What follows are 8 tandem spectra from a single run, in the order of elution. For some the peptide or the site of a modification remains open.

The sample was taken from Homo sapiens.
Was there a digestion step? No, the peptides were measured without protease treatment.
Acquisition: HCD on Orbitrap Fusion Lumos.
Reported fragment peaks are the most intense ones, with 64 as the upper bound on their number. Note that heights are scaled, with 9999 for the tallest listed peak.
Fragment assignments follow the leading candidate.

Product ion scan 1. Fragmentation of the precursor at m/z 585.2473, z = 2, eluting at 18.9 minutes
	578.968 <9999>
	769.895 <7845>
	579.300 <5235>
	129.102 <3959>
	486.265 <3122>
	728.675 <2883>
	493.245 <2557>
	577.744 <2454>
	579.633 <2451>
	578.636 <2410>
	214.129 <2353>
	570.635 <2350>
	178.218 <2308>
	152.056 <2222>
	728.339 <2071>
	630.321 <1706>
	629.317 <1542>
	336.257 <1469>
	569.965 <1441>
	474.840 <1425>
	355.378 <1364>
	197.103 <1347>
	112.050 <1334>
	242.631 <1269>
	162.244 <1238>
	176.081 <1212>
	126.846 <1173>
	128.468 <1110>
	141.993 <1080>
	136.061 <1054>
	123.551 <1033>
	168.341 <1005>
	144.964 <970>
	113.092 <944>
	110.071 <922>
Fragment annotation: no ion series assigned
First choice: unknown

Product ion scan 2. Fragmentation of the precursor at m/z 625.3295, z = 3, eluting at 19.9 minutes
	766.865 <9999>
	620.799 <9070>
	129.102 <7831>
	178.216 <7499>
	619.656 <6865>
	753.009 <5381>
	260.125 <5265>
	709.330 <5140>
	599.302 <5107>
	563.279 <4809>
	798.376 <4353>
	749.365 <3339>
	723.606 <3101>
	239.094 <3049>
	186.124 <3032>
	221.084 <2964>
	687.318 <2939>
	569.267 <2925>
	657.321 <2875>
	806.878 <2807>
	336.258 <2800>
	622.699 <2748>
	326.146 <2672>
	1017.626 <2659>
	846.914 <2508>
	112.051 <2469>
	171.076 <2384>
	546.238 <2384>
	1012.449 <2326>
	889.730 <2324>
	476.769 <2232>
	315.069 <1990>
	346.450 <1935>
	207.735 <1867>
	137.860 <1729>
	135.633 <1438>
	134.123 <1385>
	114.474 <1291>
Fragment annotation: no ion series assigned
First choice: no confident match

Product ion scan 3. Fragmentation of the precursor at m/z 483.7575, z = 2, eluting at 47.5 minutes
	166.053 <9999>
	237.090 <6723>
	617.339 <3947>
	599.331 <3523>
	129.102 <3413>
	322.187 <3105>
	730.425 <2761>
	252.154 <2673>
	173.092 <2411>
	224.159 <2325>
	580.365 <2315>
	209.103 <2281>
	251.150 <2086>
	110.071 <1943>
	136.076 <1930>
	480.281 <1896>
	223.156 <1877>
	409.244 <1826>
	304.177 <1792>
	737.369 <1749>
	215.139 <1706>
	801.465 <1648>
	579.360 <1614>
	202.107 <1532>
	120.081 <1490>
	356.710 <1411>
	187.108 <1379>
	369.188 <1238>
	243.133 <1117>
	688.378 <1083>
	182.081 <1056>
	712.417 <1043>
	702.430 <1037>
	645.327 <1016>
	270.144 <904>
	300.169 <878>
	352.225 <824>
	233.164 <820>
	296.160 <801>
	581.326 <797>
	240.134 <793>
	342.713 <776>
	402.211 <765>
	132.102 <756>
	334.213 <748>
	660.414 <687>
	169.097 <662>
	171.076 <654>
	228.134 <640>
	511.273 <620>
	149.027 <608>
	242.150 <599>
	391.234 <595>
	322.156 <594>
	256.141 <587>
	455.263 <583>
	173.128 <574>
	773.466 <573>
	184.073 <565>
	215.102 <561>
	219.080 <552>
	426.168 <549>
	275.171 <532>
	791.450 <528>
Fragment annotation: y_1 at 166.053, y_2 at 237.090, y_6 at 645.327, b_2 at 209.103, b_3 at 322.187, b_6 at 617.339, b_7 at 730.425, b_8 at 801.465, y_2-CH4SO at 173.092, y_2-H2O at 219.080, y_6-CH4SO at 581.326, b_3-H2O at 304.177, b_6-H2O at 599.331, b_6-H2O++ at 300.169, b_7-H2O at 712.417, b_7-H2O++ at 356.710, a_7 at 702.430, a_8 at 773.466, int. TL at 215.139, int. PPT at 296.160, int. IPPT at 409.244, int. PPTLA at 480.281, imm. H at 110.071
First choice: HAIPPTLAM[Oxidation]
Conf.: 0.90
Precursor mass error: +0.0 ppm
Cleavages seen: 5 of 8
Protein match: CCR4-NOT transcription complex subunit 1 (CNOT1, A5YKK6)
Location: 1624-1632
Taxon: Homo sapiens

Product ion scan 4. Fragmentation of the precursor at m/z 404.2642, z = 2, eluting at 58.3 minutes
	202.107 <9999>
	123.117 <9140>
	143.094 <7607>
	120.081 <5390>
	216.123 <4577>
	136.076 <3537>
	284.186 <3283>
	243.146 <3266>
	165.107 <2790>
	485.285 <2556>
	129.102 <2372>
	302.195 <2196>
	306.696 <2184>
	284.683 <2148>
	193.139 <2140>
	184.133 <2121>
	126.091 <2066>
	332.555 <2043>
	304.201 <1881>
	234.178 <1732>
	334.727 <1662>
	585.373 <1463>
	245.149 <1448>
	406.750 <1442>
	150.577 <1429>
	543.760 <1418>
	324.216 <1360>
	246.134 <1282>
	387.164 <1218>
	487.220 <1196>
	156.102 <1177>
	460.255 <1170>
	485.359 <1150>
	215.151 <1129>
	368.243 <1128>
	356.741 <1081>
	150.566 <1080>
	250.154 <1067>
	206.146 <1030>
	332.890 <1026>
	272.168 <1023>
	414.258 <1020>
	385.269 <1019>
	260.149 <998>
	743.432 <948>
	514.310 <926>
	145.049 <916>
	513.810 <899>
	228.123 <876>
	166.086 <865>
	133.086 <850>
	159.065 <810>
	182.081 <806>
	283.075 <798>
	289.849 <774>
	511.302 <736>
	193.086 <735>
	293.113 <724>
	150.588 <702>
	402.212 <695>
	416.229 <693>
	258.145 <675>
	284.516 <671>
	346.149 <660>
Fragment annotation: no ion series assigned
First choice: unknown

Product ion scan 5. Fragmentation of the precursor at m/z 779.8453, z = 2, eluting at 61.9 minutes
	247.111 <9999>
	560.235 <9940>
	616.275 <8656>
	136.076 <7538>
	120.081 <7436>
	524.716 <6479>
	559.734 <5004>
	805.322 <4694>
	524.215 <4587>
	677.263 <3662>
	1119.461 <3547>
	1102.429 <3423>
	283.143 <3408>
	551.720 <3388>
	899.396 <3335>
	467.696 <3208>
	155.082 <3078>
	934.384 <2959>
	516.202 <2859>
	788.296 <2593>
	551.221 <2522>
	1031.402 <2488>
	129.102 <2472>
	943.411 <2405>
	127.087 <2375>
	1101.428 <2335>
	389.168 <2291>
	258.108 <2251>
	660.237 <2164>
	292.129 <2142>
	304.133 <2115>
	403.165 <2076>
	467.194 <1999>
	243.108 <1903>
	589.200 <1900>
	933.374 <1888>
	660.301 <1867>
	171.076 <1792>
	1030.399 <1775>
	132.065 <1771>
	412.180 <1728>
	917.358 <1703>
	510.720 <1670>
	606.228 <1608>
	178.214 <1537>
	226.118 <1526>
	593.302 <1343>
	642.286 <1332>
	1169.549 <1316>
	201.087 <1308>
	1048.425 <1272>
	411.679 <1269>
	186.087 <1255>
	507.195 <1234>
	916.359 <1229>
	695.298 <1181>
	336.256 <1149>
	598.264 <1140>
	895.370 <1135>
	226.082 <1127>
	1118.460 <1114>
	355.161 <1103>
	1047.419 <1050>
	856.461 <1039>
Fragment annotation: no ion series assigned
First choice: no confident match

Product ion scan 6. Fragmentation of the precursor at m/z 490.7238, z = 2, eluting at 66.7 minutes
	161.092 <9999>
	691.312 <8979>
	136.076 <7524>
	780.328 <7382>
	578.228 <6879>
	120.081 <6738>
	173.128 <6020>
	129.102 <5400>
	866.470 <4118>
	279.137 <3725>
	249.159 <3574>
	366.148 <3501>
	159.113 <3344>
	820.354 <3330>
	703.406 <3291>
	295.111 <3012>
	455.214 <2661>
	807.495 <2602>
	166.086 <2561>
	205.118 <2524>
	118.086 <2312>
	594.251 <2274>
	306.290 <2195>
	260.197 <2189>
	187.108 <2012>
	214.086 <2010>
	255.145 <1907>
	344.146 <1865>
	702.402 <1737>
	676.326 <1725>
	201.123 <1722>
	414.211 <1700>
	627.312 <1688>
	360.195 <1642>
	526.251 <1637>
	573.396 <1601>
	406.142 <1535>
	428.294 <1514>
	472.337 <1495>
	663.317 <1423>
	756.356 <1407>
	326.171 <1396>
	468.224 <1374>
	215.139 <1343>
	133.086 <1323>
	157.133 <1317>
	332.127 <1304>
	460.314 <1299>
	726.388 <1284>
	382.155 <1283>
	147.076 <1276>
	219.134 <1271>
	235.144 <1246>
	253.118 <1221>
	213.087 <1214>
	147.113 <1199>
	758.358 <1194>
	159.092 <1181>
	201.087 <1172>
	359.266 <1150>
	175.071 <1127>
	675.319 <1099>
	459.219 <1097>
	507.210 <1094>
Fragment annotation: y_2 at 161.092, b_2 at 295.111, b_3 at 366.148, b_5 at 578.228, b_6 at 691.312, b_7 at 820.354, b_6-CH4SO at 627.312, b_7-CH4SO at 756.356, a_6 at 663.317, int. PDI at 326.171, int. PDIE at 455.214, int. PDIEA at 526.251, imm. F at 120.081
First choice: FM[Oxidation]APDIEAA
Conf.: 0.80

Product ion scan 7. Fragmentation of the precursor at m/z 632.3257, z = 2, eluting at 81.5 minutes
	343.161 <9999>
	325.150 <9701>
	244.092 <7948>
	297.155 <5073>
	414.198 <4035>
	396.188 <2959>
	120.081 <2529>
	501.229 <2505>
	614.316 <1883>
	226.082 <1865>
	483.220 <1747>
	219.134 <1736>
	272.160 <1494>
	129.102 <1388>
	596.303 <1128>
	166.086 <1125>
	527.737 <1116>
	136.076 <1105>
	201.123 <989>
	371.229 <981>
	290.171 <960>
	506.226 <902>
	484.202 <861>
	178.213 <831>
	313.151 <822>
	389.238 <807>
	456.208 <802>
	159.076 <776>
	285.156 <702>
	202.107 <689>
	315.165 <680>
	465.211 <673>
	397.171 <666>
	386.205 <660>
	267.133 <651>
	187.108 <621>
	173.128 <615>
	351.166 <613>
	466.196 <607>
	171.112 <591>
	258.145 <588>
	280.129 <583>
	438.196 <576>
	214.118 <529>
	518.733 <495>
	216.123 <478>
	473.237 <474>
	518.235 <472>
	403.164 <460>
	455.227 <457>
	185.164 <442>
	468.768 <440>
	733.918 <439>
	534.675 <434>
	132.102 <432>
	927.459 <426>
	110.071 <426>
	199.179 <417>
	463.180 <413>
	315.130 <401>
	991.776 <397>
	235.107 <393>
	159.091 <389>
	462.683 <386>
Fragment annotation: no ion series assigned
First choice: unknown

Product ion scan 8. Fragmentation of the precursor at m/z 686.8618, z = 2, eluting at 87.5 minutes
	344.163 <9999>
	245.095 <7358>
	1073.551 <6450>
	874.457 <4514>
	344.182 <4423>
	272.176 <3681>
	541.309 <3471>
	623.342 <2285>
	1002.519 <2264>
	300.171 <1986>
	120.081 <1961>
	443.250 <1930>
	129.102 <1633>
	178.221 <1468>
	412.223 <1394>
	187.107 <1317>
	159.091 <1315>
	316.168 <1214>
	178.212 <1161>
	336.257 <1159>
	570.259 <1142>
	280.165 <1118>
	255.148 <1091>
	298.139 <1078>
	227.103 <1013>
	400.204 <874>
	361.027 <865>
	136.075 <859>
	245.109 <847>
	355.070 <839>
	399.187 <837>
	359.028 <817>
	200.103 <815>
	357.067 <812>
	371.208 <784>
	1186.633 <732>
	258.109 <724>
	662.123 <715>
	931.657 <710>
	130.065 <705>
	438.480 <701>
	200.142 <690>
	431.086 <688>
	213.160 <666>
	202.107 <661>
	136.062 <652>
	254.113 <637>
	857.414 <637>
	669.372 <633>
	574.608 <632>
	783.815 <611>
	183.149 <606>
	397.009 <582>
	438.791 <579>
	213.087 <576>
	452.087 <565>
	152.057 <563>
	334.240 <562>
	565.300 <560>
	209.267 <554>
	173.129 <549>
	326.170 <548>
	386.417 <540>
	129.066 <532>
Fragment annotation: y_2 at 187.107, y_5 at 541.309, y_7 at 874.457, y_8 at 1002.519, y_9 at 1073.551, b_2 at 300.171, b_3 at 371.208, a_2 at 272.176, imm. F at 120.081, imm. W at 159.091
First choice: WLAQWFPRTPA
Conf.: 0.95
Precursor mass error: +0.2 ppm
Cleavages seen: 5 of 10
Protein match: CDGSH iron-sulfur domain-containing protein 3, mitochondrial (CISD3, P0C7P0)
Location: 27-37
Taxon: Homo sapiens